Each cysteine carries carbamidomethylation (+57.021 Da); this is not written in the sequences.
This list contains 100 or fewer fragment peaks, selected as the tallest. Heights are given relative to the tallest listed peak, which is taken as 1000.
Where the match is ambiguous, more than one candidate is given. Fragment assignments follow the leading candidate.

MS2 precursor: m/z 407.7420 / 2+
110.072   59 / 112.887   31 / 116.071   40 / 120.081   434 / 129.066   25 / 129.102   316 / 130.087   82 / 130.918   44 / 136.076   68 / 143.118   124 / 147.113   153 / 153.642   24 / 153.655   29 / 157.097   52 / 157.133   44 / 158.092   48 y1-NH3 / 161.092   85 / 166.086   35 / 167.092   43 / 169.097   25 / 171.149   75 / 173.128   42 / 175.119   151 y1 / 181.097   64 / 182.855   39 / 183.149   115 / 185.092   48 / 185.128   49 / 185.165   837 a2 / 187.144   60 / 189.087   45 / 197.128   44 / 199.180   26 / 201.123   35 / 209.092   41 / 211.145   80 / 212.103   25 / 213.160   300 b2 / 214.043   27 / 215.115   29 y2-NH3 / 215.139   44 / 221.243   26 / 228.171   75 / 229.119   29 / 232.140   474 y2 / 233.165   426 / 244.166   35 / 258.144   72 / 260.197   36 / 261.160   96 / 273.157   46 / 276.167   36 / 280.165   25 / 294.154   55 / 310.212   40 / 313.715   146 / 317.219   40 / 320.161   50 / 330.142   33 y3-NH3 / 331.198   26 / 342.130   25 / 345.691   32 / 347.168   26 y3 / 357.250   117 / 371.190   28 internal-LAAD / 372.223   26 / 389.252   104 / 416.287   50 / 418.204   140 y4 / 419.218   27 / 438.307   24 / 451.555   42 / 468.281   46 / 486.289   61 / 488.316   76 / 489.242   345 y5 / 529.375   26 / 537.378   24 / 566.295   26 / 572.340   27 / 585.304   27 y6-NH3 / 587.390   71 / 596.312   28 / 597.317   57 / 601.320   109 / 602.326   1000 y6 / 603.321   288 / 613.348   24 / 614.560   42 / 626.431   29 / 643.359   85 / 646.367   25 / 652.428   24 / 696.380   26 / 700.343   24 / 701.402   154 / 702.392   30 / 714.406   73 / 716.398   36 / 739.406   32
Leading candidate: IVLAADGR
Confidence: very high, 99%
Formula: C35H63N11O11 | Precursor mass error: -1.7 ppm | Source protein: Isoleucine--tRNA ligase, cytoplasmic (ILS1, P09436) | Position in protein: 594-601 | Species: Saccharomyces cerevisiae | Measured neutral mass: 813.469 Da | Residues whose order the peaks leave open: I1-V2

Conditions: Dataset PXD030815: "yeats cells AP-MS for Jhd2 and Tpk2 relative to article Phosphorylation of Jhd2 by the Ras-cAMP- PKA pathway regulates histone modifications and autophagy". Sample source (organism): Saccharomyces cerevisiae. Enzyme: trypsin. The instrument was Q Exactive HF, and the fragmentation method was HCD.